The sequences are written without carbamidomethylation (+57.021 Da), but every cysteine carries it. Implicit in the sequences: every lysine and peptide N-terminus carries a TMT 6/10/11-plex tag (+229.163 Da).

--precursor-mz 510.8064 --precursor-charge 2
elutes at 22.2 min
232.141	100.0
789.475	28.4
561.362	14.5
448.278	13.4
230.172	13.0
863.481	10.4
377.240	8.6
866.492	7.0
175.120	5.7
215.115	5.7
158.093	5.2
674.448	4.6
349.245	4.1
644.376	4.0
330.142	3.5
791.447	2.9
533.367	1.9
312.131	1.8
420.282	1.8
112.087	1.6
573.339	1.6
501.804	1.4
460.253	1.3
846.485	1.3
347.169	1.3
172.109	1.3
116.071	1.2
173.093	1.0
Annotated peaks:
175.120 y1 +R
232.141 y2 +G
347.169 y3 +D
460.253 y4 +I
573.339 y5 +I
644.376 y6 +A
377.240 b1 +F
448.278 b2 +A
561.362 b3 +I
674.448 b4 +I
789.475 b5 +D
158.093 y1-NH3
215.115 y2-NH3
330.142 y3-NH3
349.245 a1
420.282 a2
533.367 a3
501.804 precursor-H2O²⁺
112.087 Imm-R-NH3
230.172 whole tag
Leading candidate: FAIIDGR
Confidence in the match: very strong
Mods: only the fixed ones
Monoisotopic mass: 1019.5967 Da
Precursor error: +1.5 ppm
Backbone bonds with an ion: 6 of 6
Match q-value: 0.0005
Observed mass: 1019.598 Da
Residues the ladder does not order: none

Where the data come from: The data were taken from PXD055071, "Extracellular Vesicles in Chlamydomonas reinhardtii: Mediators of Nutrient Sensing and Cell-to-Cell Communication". The sample derives from Chlamydomonas reinhardtii. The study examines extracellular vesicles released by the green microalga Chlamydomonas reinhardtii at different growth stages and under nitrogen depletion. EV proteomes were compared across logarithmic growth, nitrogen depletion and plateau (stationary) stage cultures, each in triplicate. Cells grown in TAP or nitrogen-free TAP under continuous light at 25 °C; extracellular vesicles isolated from culture medium and proteins analysed by LC-MS/MS on an Orbitrap Fusion. Sample conditions: material: extracellular vesicles from culture medium. The protease here was trypsin. Recorded with HCD fragmentation (instrument: Orbitrap Fusion).